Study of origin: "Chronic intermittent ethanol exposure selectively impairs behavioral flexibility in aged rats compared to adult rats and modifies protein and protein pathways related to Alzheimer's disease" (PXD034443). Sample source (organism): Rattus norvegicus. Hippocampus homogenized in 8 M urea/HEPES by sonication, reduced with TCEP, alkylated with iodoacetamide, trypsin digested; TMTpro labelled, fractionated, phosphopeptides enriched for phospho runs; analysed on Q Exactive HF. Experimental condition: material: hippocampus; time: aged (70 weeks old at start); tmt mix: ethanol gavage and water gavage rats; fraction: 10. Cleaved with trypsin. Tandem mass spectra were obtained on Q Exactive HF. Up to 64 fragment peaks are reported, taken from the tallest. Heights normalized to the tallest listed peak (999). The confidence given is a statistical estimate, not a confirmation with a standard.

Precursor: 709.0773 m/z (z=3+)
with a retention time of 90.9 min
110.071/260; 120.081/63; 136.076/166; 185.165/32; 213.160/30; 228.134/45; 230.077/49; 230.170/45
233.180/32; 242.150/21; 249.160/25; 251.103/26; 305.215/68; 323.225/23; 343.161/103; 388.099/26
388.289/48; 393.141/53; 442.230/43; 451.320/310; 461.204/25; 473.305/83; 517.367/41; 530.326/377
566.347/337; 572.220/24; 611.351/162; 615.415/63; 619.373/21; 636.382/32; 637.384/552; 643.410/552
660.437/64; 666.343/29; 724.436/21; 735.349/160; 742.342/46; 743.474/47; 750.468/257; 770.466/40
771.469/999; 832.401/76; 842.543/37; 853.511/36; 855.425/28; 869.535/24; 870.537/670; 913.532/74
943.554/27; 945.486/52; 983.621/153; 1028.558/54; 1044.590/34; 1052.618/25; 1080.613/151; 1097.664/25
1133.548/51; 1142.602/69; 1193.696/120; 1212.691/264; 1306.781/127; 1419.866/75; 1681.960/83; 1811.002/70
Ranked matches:
1) (tmtpro)-PAGLQVLNDYLADK(tmtpro), confident
PTMs: a TMTpro tag on the N-terminus and a TMTpro tag on K14 | Calculated mass: 2124.2076 Da | Mass error: +1.2 ppm | Backbone bonds with an ion: 12 of 13 | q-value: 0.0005 | Measured neutral mass: 2124.210 Da
What each peak is:
451.32  y1
566.35  y2
637.38  y3
750.47  y4
913.53  y5
1028.56  y6
1142.60  y7
473.31  b2
530.33  b3
643.41  b4
771.47  b5
870.54  b6
983.62  b7
1097.66  b8
1212.69  b9
619.37  y3-18
853.51  b6-17
615.42  a4
743.47  a5
842.54  a6
185.17  int VL-28
213.16  int VL
228.13  int QV
230.08  int ND
242.15  int LQ
343.16  int LND
393.14  int NDY
442.23  int VLND
136.08  imm Y
305.22  whole tag